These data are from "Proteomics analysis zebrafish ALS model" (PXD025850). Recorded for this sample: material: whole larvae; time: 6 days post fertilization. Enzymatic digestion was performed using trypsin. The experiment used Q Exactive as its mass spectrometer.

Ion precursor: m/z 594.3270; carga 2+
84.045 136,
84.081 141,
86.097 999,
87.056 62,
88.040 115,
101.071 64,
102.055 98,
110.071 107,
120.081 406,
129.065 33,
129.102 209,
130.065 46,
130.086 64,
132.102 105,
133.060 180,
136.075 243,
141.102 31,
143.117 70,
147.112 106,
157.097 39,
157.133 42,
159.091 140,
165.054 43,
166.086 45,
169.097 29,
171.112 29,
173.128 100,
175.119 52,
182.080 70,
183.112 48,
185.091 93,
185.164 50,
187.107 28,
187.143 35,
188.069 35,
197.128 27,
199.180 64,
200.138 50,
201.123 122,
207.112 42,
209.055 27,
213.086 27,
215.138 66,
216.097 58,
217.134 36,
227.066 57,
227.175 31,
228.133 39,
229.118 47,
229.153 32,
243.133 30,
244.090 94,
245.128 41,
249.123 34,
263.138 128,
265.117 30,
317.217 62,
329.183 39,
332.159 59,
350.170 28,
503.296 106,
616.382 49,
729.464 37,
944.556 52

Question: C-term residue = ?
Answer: The residue is lysine (K).

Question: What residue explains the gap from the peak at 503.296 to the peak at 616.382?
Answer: That is a gap of 113.086, so it matches leucine or isoleucine (L/I) (residue mass 113.084).

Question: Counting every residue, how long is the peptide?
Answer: 10 residues.

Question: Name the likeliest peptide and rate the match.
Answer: DQSQLIWGIK
Assignment confidence: 0.99

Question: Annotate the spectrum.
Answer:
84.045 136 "Q-NH3 immonium",
84.081 141 "K-NH3 immonium",
86.097 999 "L/I immonium",
87.056 62 "n/a",
88.040 115 "a(1)",
101.071 64 "Q immonium",
102.055 98 "n/a",
110.071 107 "n/a",
120.081 406 "n/a",
129.065 33 "n/a",
129.102 209 "y(1)-H2O",
130.065 46 "n/a",
130.086 64 "y(1)-NH3",
132.102 105 "n/a",
133.060 180 "n/a",
136.075 243 "n/a",
141.102 31 "n/a",
143.117 70 "n/a",
147.112 106 "y(1)",
157.097 39 "n/a",
157.133 42 "n/a",
159.091 140 "W immonium",
165.054 43 "n/a",
166.086 45 "n/a",
169.097 29 "n/a",
171.112 29 "n/a",
173.128 100 "n/a",
175.119 52 "n/a",
182.080 70 "n/a",
183.112 48 "n/a",
185.091 93 "n/a",
185.164 50 "n/a",
187.107 28 "n/a",
187.143 35 "n/a",
188.069 35 "n/a",
197.128 27 "n/a",
199.180 64 "n/a",
200.138 50 "n/a",
201.123 122 "n/a",
207.112 42 "n/a",
209.055 27 "n/a",
213.086 27 "n/a",
215.138 66 "n/a",
216.097 58 "a(2)",
217.134 36 "n/a",
227.066 57 "b(2)-NH3",
227.175 31 "n/a",
228.133 39 "n/a",
229.118 47 "n/a",
229.153 32 "n/a",
243.133 30 "n/a",
244.090 94 "b(2)",
245.128 41 "n/a",
249.123 34 "n/a",
263.138 128 "n/a",
265.117 30 "n/a",
317.217 62 "y(3)",
329.183 39 "int SQL",
332.159 59 "n/a",
350.170 28 "n/a",
503.296 106 "y(4)",
616.382 49 "y(5)",
729.464 37 "y(6)",
944.556 52 "y(8)"

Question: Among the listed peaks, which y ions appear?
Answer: y1, y3, y4, y5, y6 and y8.

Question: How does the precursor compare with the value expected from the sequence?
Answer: A theoretical m/z of 594.3246 puts the error at +4.1 ppm.

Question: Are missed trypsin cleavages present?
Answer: It has none.

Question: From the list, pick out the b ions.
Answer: b2.